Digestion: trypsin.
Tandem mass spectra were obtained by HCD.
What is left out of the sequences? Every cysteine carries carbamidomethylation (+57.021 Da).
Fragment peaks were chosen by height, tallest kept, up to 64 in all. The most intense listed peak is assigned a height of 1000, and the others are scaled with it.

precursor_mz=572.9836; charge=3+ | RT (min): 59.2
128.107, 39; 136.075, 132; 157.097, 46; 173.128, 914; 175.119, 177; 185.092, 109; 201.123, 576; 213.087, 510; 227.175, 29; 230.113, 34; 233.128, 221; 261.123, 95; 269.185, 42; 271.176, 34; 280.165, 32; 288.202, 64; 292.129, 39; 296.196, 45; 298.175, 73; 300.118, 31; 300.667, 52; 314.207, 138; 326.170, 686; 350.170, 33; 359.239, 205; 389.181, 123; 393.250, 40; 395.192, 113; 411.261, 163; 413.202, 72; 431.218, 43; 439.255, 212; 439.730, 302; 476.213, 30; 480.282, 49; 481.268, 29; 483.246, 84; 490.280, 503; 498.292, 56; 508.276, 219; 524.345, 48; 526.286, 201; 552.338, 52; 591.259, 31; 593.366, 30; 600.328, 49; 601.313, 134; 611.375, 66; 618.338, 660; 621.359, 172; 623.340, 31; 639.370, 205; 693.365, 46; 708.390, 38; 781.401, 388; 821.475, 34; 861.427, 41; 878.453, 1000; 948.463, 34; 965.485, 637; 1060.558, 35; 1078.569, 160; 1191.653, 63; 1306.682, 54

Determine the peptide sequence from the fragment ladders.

The precursor at m/z 572.9836 with charge 3+ has a neutral mass of 1715.929 Da.

y-ion series, C-terminus onward, starting at 19.018 (water plus a proton):
y1 175.119: +156.101 = R
y2 288.202: +113.083 = L/I
y3 359.239: +71.037 = A
y4 490.280: +131.041 = M
y5 618.338: +128.058 = Q
y6 781.401: +163.063 = Y
y7 878.453: +97.052 = P
y8 965.485: +87.032 = S
y9 1078.569: +113.084 = L/I
y10 1191.653: +113.084 = L/I
y11 1306.682: +115.029 = D
From the final y ion to the whole peptide (MH+): 410.25 = a gap (residues unknown)

b ions: N-terminus first, starting mass one proton (1.007):
b2 201.123: +200.116 = a gap that could be L/I + S, or T + V
b3 314.207: +113.084 = L/I
b4 411.261: +97.054 = P
b5 526.286: +115.025 = D
b6 639.370: +113.084 = L/I

So far the sequence reads <gap 200.116>LPDLLSPYQMALR, with masses in place of the unread parts. L stands for leucine or isoleucine, which have the same mass.

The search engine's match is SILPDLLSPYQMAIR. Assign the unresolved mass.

200.116: SI, 200.116 by calculation
Total: 1715.928 Da calculated, 1715.929 Da from the precursor.

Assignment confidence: confident, 99%
Matched peaks:
136.075 → imm(Y)
157.097 → internal-SP-CO
173.128 → a2
175.119 → y1
185.092 → internal-SP
201.123 → b2
213.087 → internal-PD
227.175 → internal-IL
233.128 → internal-PY-CO
261.123 → internal-PY
271.176 → y2-NH3
280.165 → internal-LSP-H2O
288.202 → y2
292.129 → internal-YQ
296.196 → b3-H2O
298.175 → internal-LSP
314.207 → b3
326.170 → internal-LPD
359.239 → y3
389.181 → internal-PYQ
393.250 → b4-H2O
411.261 → b4
431.218 → y7-NH3++
439.255 → internal-ILPD
439.730 → y7++
476.213 → internal-SPYQ
483.246 → y8++
490.280 → y4
498.292 → a5
508.276 → b5-H2O
526.286 → b5
591.259 → internal-PYQMA
601.313 → y5-NH3
611.375 → a6
618.338 → y5
621.359 → b6-H2O
623.340 → internal-PDLLSP
639.370 → b6
693.365 → y12-H2O++
781.401 → y6
821.475 → b8-H2O
861.427 → y7-NH3
878.453 → y7
948.463 → y8-NH3
965.485 → y8
1060.558 → y9-H2O
1078.569 → y9
1191.653 → y10
1306.682 → y11